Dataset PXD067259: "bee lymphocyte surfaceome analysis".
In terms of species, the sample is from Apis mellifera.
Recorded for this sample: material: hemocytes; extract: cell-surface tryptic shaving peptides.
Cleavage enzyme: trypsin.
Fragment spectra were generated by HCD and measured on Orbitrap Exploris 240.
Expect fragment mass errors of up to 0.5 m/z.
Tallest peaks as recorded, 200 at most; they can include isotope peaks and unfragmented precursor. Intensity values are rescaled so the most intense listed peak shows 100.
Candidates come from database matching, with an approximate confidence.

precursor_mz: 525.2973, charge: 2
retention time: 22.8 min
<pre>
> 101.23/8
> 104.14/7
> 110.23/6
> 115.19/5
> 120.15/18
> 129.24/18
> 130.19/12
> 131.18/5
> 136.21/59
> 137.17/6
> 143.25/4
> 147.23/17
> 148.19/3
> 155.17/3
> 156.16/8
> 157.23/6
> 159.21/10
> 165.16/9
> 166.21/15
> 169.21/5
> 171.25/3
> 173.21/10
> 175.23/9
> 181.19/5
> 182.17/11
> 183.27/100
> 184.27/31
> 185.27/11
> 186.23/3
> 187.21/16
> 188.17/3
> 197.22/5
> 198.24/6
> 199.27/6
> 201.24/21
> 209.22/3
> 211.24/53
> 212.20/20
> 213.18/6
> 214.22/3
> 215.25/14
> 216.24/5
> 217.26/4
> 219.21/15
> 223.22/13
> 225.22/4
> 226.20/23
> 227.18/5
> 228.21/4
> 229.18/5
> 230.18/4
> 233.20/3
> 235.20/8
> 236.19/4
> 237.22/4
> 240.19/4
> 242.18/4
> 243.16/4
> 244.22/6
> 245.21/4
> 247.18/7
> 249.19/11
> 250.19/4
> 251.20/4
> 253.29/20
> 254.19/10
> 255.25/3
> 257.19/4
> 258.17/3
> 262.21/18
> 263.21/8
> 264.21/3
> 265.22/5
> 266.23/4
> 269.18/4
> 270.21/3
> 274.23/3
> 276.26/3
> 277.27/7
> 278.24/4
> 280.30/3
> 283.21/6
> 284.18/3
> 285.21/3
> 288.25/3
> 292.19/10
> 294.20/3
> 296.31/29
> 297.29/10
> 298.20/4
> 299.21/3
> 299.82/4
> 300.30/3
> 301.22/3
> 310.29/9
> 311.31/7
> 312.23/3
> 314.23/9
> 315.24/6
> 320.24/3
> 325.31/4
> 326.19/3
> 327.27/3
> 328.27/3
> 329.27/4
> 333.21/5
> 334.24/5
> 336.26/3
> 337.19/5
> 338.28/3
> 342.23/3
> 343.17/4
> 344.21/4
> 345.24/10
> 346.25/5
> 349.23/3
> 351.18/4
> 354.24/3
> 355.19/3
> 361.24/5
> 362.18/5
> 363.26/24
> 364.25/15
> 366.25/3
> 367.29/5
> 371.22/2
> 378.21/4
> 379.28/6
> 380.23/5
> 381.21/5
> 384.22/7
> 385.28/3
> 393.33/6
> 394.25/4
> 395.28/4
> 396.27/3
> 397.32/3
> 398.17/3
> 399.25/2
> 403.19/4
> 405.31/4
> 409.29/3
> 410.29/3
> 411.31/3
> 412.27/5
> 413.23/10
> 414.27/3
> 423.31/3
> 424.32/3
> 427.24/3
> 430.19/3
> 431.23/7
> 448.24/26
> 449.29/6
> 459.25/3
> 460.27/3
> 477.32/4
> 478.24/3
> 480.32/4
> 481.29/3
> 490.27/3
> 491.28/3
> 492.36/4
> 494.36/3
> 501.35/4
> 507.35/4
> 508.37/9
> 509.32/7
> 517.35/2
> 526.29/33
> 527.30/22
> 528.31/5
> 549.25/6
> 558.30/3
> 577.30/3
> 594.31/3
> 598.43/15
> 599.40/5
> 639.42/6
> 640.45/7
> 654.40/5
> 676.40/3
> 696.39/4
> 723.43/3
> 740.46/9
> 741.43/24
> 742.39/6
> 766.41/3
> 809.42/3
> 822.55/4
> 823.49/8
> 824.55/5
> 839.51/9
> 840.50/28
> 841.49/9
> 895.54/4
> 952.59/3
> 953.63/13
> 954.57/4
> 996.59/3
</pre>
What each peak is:
m/z 147.23: y1 +K
m/z 262.21: y2 +D
m/z 363.26: y3 +T
m/z 639.42: y5 +IY
m/z 740.46: y6 +T
m/z 839.51: y7 +V
m/z 952.59: y8 +L
m/z 211.24: b2 +PL
m/z 310.29: b3 +V
m/z 411.31: b4 +T
m/z 129.24: y1-H2O
m/z 345.24: y3-H2O
m/z 292.19: b3-H2O
m/z 393.33: b4-H2O
m/z 183.27: a2
m/z 136.21: imm Y
Proposed peptide: PLVTIYTDK
Estimated probability: 0.99
Lower-ranked matches: none close
PTMs: none
Precursor mass error: -0.4 ppm
Explained intensity: 23%
Backbone bonds with an ion: 7 of 8
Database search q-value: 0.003
Source protein: 60S ribosomal protein L4 (LOC408526, A0A7M7MUI0)
Location: 8-16
Order not fixed by the main ion series: I5-Y6